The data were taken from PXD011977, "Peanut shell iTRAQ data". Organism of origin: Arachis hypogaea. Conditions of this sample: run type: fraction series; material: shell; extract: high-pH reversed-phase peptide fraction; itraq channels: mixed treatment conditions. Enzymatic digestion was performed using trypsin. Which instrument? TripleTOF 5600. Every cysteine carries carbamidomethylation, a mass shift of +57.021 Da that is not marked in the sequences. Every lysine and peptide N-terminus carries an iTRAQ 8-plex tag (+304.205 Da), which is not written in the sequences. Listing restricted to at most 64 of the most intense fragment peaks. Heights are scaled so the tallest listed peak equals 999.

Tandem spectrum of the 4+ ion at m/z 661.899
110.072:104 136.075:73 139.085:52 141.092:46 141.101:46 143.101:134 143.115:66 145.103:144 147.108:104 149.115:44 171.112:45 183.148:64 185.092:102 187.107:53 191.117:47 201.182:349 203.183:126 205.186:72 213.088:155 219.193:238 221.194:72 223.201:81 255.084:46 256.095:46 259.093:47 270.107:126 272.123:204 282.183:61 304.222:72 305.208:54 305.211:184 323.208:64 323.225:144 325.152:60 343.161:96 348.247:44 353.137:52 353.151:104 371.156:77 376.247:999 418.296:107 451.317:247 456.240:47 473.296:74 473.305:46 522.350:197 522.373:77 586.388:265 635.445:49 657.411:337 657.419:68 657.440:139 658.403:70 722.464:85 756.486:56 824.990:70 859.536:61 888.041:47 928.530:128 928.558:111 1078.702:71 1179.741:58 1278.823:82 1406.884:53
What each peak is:
precursor-H2O^4	657.41
y1	451.32
y2	522.35
whole tag	305.21
b6	1278.82
b4	1078.70
b9^2	824.99
b5	1179.74
b7	1406.88
Putative peptide: KLLDTVQQNLFDVAK
Estimated confidence: almost certain, 98%
Elemental formula: C99[13C]21H202N29[15N]3O33; Monoisotopic mass: 2643.5728 Da; Explained intensity: 18%; Cleavages seen: 7 of 14